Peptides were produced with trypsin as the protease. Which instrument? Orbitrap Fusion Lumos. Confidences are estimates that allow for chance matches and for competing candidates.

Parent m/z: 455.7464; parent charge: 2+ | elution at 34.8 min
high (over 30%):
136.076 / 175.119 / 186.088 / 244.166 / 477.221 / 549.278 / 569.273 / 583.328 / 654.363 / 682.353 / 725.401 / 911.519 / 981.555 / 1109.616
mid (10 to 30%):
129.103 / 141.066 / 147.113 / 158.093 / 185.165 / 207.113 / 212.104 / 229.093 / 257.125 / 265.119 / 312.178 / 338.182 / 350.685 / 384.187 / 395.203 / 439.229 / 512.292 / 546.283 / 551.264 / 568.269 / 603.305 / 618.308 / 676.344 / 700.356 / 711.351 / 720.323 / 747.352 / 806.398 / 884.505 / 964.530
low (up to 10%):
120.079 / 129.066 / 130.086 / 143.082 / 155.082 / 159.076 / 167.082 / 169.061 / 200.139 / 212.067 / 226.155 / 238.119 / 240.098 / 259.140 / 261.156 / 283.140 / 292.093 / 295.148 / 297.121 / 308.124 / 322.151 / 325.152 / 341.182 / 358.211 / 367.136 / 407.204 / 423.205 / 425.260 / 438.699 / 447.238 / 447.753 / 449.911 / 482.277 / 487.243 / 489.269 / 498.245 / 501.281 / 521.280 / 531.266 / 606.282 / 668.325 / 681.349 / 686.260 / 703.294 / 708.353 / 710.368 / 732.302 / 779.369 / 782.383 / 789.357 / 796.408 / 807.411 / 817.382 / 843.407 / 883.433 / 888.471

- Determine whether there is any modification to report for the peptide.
  No modifications to list.

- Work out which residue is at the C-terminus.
  It is arginine (R).

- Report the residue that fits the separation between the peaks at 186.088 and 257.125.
  Observed 71.037, residue mass 71.037, matched to alanine (A).

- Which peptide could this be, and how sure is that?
  NAAAASLHR [99%]

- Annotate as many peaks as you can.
  a2+ = 158.093, b2-NH3+ = 169.061, y1+ = 175.119, b2+ = 186.088, b3-NH3+ = 240.098, b3+ = 257.125, y2-NH3+ = 295.148, y2+ = 312.178, internal SLH = 338.182, y3+ = 425.260, precursor-NH3++ = 447.238, y4+ = 512.292, y5+ = 583.328, y6+ = 654.363, y7+ = 725.401

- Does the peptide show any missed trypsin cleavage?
  No, none.

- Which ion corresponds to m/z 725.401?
  The ion y7+ gives the peak at m/z 725.401; it corresponds to the last 7 residues (AAASLHR), charge 1+.

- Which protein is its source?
  Uncharacterized protein (g.26822, A0A1B6FZ66, Cuerna arida), residues 25 to 33.

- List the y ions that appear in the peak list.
  y1, y2, y3, y4, y5, y6 and y7.